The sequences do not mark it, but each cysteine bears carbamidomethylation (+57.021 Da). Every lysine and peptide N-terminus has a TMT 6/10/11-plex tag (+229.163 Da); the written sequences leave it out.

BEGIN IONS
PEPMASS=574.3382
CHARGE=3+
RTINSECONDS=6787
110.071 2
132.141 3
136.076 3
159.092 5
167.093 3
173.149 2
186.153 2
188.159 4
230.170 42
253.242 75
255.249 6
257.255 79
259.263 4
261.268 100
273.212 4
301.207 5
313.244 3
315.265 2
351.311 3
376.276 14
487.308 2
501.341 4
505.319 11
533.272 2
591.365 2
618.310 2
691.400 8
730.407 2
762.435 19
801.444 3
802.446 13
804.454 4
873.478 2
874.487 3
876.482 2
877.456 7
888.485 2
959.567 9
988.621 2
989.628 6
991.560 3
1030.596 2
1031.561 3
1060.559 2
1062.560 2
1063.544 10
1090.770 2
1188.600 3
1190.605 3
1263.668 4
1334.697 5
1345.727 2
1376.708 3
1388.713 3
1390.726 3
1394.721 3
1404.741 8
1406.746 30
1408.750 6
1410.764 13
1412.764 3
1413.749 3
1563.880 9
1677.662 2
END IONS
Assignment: AKWDAWEK
Match confidence: 0.99
Alternatives: none
Modified residues: only the fixed ones
Formula: C73[13C]12H128N15[15N]3O19
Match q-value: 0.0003
Precursor neutral mass: 1719.993 Da
Residues whose order the peaks leave open: none
Peak identities:
m/z 376.276: y1
m/z 505.319: y2
m/z 691.400: y3
m/z 762.435: y4
m/z 877.456: y5
m/z 1063.544: y6
m/z 301.207: b1
m/z 959.567: b4
m/z 1030.596: b5
m/z 1345.727: b7
m/z 487.308: y2-H2O
m/z 273.212: a1
m/z 159.092: imm W
m/z 230.170: cleaved tag

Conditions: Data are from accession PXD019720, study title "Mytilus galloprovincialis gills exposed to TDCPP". This sample is of Mytilus galloprovincialis origin. Sample conditions: run type: fraction series; material: gills; mixed conditions: control, solvent control (acetone) and TDCPP 10 µg/L at 7 and 28 days; extract: high pH reversed-phase peptide fraction; fraction: fraction 6. Proteins were cut into peptides with trypsin. Spectra were acquired on LTQ Orbitrap Elite.